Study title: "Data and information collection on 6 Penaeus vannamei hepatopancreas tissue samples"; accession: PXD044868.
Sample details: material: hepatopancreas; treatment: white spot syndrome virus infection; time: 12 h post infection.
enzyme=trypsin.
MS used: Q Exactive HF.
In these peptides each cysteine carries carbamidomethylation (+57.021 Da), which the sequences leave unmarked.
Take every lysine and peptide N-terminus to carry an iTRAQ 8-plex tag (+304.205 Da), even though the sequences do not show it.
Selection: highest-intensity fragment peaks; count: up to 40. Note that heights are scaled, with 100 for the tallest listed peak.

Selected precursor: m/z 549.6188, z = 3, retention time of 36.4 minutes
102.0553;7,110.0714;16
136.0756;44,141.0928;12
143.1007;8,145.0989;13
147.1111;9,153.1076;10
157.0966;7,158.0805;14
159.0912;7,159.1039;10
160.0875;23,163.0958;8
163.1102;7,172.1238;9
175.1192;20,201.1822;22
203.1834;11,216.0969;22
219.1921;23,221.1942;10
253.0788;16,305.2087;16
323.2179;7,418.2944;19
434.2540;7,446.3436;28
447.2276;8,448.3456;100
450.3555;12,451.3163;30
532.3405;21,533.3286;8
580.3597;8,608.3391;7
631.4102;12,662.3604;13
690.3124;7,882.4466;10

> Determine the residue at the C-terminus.
R, that is, arginine.

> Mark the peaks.
175.12 = y1+ | 447.23 = y5+ | 690.31 = y7+ | 418.29 = b1+ | 532.34 = b2+ | 631.41 = b3+ | 216.10 = internal-ASG | 102.06 = Imm-E | 136.08 = Imm-Y

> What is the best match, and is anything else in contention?
INVYYNEASGGR
How sure: very high, 99%

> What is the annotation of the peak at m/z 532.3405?
Ion: b2+. m/z: 532.3405. Corresponds to the first 2 residues (IN), charge 1+.

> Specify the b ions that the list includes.
b1, b2 and b3.